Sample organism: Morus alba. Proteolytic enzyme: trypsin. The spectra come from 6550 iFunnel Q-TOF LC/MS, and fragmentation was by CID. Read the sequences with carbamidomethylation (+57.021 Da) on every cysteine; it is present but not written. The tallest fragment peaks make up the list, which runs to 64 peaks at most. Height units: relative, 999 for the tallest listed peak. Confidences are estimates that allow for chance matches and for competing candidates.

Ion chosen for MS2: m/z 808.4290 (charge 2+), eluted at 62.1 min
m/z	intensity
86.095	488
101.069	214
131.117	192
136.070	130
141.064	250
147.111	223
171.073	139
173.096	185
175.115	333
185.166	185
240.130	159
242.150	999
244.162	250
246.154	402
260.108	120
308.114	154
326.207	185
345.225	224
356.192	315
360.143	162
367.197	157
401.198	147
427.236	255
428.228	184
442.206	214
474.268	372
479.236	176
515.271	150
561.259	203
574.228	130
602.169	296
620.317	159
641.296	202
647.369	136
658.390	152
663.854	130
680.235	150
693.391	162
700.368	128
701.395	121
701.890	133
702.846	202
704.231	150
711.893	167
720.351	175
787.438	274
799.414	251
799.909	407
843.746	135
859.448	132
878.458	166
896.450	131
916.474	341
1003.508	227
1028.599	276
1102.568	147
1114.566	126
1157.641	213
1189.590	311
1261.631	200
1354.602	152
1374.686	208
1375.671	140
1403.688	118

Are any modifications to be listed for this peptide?
No modification to report.

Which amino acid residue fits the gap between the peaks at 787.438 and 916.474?
Peak-to-peak difference 129.036; matches glutamate (E), residue mass 129.043.

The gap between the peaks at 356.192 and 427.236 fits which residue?
The step is 71.044; alanine (A) has residue mass 71.037 and matches it.

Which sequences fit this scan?
* LQNASSVEEALDIAR 0.90

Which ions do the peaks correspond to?
L/I immonium at 86.095, Q immonium at 101.069, b2 at 242.150, y2 at 246.154, b3 at 356.192, b4 at 427.236, y4 at 474.268, y6 at 658.390, b7 at 700.368, y7 at 787.438, p-18^2 at 799.414, p-17^2 at 799.909, y8 at 916.474, y10 at 1102.568, y11 at 1189.590, y13 at 1374.686

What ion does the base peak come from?
The peak at m/z 242.150 belongs to b2, i.e. the first 2 residues (LQ), charge 1+.

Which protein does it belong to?
monodehydroascorbate reductase (NADH) (L484_024220, W9QH91, Morus notabilis), residues 468 to 482.